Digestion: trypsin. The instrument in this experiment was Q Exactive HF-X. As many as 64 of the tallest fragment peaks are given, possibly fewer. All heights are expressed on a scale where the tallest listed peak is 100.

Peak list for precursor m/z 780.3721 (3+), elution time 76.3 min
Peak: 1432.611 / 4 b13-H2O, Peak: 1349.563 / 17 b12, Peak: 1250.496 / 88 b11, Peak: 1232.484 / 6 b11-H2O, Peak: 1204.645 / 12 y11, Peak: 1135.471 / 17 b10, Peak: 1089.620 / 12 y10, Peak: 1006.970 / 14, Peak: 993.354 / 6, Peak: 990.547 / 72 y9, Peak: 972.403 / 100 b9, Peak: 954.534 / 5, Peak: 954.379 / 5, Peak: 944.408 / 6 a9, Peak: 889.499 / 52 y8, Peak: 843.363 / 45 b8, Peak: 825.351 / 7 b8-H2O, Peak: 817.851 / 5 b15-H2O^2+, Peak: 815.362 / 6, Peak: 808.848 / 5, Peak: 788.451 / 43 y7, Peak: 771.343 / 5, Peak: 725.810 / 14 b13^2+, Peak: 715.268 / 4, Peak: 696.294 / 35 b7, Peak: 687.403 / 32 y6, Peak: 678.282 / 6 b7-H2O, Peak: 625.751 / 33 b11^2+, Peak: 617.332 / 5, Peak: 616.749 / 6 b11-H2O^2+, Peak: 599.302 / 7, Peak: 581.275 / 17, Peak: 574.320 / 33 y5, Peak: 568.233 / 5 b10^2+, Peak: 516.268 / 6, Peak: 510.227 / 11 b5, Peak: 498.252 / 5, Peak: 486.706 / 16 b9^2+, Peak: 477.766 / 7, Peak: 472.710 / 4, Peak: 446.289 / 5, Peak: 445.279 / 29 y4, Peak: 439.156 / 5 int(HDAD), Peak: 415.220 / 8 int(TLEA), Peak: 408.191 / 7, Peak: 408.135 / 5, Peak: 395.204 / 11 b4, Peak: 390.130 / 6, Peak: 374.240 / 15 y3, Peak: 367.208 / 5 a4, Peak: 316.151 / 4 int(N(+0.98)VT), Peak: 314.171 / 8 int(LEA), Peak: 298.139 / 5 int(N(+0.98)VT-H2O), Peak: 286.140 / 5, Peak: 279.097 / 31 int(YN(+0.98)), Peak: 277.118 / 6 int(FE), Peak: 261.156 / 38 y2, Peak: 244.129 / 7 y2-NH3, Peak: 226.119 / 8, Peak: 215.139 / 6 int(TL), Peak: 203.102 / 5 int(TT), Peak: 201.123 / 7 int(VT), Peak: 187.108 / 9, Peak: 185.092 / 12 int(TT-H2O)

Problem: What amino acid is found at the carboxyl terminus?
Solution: Lysine, i.e. K.

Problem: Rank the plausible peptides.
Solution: TGVHDADFEYN(+0.98)VTTTLEAINK, 99%

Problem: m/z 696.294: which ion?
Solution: Peak m/z 696.294 -> b7: the first 7 residues (TGVHDAD), charge 1+.